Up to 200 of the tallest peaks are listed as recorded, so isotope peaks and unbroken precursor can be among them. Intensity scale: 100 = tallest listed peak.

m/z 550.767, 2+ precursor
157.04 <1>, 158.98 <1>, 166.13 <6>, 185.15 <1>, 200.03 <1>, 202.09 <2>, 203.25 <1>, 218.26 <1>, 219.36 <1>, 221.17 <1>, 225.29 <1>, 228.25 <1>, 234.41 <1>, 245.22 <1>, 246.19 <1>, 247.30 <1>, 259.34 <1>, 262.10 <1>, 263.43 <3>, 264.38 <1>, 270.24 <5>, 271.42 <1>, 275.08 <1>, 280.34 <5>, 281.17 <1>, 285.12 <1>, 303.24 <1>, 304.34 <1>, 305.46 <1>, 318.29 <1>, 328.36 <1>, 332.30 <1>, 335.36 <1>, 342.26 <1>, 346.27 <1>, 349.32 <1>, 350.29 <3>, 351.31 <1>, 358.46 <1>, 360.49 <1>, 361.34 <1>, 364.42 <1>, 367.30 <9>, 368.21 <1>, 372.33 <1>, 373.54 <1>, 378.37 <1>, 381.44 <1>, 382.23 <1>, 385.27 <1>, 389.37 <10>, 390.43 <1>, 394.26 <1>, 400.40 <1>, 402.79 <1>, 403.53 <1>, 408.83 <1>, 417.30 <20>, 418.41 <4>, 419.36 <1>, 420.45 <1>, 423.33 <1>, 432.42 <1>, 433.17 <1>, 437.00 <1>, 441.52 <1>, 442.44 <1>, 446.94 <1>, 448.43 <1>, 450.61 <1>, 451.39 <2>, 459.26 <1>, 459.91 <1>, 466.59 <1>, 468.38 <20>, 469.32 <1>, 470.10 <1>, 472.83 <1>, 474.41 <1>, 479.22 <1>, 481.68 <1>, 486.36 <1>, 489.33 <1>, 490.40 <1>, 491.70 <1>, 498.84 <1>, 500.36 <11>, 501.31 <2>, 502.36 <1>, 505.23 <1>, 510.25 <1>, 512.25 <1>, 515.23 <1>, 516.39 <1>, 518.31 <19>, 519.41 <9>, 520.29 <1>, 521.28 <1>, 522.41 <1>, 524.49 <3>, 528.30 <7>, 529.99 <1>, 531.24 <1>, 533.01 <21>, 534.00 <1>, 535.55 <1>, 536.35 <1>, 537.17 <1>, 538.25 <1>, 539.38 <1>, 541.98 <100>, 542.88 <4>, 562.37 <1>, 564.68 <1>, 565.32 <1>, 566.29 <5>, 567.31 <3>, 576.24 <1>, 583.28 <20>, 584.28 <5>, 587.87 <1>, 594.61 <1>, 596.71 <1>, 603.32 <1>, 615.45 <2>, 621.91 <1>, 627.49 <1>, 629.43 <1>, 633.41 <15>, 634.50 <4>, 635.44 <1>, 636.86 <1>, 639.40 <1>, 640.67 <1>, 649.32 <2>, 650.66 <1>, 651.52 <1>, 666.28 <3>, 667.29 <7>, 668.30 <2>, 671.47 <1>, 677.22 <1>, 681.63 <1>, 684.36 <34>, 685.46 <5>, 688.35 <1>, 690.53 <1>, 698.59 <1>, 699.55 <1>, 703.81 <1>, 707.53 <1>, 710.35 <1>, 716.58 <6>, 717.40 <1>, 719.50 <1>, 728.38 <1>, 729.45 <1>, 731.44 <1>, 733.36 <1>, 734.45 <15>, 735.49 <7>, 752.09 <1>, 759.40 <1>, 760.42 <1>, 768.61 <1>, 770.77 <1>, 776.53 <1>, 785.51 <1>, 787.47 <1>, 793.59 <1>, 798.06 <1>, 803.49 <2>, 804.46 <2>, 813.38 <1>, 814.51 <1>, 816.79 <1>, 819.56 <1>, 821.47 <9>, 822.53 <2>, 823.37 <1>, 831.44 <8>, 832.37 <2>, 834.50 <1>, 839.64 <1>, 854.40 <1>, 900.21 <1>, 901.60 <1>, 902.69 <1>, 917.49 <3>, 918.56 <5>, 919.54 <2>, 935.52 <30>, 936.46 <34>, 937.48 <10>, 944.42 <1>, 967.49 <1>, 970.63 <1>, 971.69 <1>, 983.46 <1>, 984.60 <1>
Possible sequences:
1. VGLFTDTSNF: 99%
Modified residues: none; Formula: C50H73N11O17; Intensity explained: 72%; Backbone bonds with an ion: 7 of 9; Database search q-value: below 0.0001
Identified fragments:
y1: 166.13
y2: 280.34
y3: 367.30
y4: 468.38
y5: 583.28
y6: 684.36
y7: 831.44
b3: 270.24
b4: 417.30
b5: 518.31
b6: 633.41
b7: 734.45
b8: 821.47
b9: 935.52
y3-NH3: 350.29
y4-NH3: 451.39
y5-NH3: 566.29
y6-H2O: 666.28
y6-NH3: 667.29
b5-H2O: 500.36
b6-H2O: 615.45
b7-H2O: 716.58
b9-H2O: 917.49
b9-NH3: 918.56
a4: 389.37
prec-H2O++: 541.98
y3-NH3 13C: 351.31
y3 13C: 368.21
b4 13C: 418.41
y4 13C: 469.32
b5-H2O 13C: 501.31
y5 13C: 584.28
b6 13C: 634.50
y6-NH3 13C: 668.30
y6 13C: 685.46
b7-H2O 13C: 717.40
b7 13C: 735.49
b8 13C: 822.53
y7 13C: 832.37
b9-NH3 13C: 919.54

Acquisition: Species in the dataset: Bathymodiolus thermophilus and Bathymodiolus azoricus. The digest was prepared with trypsin. Fragments were measured at unit resolution, so match them within 0.5 m/z.